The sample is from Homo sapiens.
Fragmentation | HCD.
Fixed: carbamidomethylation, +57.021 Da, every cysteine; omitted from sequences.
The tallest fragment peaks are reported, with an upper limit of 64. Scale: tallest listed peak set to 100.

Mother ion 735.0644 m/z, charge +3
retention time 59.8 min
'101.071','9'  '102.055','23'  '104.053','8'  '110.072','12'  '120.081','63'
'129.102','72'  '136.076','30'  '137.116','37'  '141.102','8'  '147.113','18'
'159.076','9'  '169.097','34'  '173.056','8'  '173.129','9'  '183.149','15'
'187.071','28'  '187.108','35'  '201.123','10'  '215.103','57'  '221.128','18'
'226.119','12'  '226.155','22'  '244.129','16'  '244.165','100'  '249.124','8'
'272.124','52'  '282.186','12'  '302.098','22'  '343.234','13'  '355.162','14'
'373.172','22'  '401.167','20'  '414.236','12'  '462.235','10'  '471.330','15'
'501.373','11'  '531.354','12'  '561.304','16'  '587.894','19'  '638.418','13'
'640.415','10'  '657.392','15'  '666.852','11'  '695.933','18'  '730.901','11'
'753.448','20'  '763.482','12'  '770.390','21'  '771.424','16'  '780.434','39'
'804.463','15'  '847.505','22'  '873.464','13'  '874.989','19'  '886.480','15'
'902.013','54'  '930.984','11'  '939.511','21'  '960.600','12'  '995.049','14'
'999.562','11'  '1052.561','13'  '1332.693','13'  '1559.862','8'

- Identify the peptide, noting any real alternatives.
  - VDGEPLGRVSFELFADKVPK - 99%

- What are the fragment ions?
  102.055 E immonium
120.081 F immonium
129.102 y1-H2O
147.113 y1
187.108 a2
215.103 b2
226.155 y2-H2O
244.129 a3
244.165 y2
272.124 b3
302.098 DGE internal
343.234 y3
373.172 a4
401.167 b4
414.236 ADKV internal
462.235 FADK internal
471.330 y4
657.392 y6
804.463 y7
902.013 y16^2
930.984 b17^2
995.049 y18^2
1052.561 y19^2

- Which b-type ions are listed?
  b2, b3, b4 and b17.

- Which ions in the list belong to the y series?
  y1, y2, y3, y4, y6, y7, y16, y18 and y19.

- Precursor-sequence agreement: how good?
  With a calculated m/z of 735.0634, the error comes to +1.3 ppm.

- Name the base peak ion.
  That peak, m/z 244.165, is y2: the last 2 residues (PK), charge 1+.